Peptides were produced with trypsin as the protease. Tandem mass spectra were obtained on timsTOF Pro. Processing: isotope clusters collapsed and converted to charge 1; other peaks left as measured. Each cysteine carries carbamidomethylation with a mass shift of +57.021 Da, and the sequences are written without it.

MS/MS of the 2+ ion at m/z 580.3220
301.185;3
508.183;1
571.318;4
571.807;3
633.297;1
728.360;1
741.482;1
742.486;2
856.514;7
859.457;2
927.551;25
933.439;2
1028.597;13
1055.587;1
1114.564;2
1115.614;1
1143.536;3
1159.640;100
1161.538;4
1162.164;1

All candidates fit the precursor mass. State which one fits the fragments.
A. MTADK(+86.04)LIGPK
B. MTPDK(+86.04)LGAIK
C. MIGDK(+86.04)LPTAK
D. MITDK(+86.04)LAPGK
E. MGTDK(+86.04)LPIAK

A - MTADK(+86.04)LIGPK. Matched b and y fragment ions: 7 for A, 2 for B, 1 for C, 3 for D and 1 for E.

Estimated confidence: 90%
Peak annotations:
301.185	y3
571.318	precursor-H2O²⁺
571.807	precursor-NH3²⁺
633.297	b5
728.360	b6-H2O
741.482	y6
856.514	y7
859.457	b7
927.551	y8
1028.597	y9
1159.640	precursor